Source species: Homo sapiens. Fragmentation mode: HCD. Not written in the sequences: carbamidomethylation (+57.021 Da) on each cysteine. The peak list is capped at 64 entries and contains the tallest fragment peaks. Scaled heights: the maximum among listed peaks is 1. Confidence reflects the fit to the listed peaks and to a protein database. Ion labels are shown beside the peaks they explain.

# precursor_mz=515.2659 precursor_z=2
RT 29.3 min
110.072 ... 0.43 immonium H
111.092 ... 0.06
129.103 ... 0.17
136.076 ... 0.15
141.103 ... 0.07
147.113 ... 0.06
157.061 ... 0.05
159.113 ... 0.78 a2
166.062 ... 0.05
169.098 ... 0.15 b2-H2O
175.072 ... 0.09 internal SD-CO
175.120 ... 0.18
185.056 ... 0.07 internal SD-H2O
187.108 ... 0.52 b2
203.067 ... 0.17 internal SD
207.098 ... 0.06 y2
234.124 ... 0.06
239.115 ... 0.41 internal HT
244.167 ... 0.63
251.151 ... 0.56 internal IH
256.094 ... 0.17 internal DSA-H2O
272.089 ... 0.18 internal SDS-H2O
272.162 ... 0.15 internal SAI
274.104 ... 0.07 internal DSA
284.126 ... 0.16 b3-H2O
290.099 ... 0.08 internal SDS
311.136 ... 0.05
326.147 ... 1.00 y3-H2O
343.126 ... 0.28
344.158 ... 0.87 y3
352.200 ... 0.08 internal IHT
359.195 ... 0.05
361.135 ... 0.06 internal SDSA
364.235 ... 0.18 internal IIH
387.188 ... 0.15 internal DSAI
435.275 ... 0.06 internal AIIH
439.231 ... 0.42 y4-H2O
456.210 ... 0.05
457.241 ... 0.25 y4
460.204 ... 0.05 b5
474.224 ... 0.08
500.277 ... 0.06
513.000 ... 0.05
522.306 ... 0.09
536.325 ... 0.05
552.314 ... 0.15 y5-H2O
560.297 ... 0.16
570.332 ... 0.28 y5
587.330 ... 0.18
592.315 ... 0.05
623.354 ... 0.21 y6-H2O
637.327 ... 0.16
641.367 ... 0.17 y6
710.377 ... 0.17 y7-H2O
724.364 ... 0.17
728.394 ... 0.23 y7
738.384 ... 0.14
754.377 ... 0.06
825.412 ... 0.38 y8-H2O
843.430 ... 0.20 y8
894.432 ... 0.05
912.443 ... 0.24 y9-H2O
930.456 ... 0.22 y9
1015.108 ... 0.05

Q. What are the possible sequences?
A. {"VSDSAIIHTS": "99%"}

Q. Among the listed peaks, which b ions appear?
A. b2 and b5.

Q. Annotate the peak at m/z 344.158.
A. The peak at m/z 344.158 is the ion y3, which here means the last 3 residues (HTS), charge 1+.

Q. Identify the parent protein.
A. Peptidylprolyl isomerase domain and WD repeat-containing protein 1 (PPWD1, Q96BP3), residues 490 to 499.